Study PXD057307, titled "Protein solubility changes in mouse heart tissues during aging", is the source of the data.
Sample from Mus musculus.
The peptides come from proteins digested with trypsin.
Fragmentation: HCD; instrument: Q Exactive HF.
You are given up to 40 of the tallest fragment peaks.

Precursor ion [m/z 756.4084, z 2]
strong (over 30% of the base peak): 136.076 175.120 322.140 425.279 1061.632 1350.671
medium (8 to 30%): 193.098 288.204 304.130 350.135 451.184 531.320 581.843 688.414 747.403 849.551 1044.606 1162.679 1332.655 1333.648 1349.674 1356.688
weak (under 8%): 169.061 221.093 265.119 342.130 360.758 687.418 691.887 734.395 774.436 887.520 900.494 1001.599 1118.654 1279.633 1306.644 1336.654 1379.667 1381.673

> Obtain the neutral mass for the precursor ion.
1510.802 Da, from (m/z − 1.00728) × 2.

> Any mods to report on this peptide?
Yes, this peptide has acetylation on the N-terminus and a TMTpro tag on K8.

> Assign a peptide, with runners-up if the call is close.
- (+42.01)-SGYTPDEK(+304.21)LR (near certain, 99%)

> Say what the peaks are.
Imm-Y: 136.076
b2-H2O+: 169.061
y1+: 175.120
GY-CO internal: 193.098
GY internal: 221.093
YT internal: 265.119
y2+: 288.204
a3+: 322.140
PDE internal: 342.130
b3+: 350.135
b4+: 451.184
y6++: 531.320
y7++: 581.843
y9++: 691.887
parent-H2O++: 747.403
PDEK(+304.21) internal: 774.436
y4+: 849.551
PDEK(+304.21)L internal: 887.520
y6-NH3+: 1044.606
y6+: 1061.632
y7+: 1162.679